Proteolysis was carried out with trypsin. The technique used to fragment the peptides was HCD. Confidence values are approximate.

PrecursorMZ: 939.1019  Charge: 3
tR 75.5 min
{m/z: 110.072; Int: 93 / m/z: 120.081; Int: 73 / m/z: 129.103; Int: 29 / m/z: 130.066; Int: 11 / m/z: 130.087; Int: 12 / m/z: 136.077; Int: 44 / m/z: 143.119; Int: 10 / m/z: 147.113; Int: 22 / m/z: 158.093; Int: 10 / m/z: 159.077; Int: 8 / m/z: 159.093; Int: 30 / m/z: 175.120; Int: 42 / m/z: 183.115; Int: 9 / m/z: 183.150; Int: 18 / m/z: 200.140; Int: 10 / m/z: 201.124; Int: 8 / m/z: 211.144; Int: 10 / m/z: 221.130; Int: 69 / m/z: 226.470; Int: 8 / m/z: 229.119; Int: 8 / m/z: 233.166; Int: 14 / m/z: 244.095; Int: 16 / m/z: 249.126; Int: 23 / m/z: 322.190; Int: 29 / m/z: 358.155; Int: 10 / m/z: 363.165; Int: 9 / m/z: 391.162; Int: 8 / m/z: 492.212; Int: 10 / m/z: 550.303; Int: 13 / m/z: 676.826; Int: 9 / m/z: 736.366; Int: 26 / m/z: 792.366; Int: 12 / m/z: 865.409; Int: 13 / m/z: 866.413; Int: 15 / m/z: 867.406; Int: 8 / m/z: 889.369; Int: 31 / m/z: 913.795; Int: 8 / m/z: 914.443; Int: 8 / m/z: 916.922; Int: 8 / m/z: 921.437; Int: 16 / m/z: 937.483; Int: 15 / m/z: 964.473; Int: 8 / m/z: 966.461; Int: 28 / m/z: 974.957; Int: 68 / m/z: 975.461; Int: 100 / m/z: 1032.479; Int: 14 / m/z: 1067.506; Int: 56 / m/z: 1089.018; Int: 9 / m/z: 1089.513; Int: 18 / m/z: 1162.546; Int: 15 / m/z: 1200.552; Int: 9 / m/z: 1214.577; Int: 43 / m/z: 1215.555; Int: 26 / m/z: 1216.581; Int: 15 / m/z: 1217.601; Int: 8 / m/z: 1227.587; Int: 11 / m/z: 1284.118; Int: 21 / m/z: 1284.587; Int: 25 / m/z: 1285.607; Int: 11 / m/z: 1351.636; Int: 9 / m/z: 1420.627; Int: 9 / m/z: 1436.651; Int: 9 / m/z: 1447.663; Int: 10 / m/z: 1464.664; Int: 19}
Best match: TFNEFLDPLTYTHFTTEGEVEFR and a sodium ion in place of a proton (+21.982 Da), position not fixed by the fragments (fairly confident)
Observed mass: 2814.284 Da
Ion assignments:
110.072	immonium H
120.081	immonium F
136.077	immonium Y
158.093	y1-NH3
175.120	y1
183.150	int(PL-CO)
201.124	int(EV-CO)
211.144	int(PL)
221.130	a2
229.119	int(EV)
244.095	int(NE)
249.126	b2
322.190	y2
363.165	b3
391.162	int(FNE)
492.212	b4
550.303	y4
736.366	y6
792.366	b13-H2O²⁺
865.409	y7
889.369	b7
916.922	b15-NH3²⁺
966.461	y8
1032.479	y17²⁺
1067.506	y9
1089.018	y18²⁺
1089.513	y18²⁺ iso1
1162.546	y19²⁺
1200.552	b10
1214.577	y10
1351.636	y11
1447.663	b12-NH3
1464.664	b12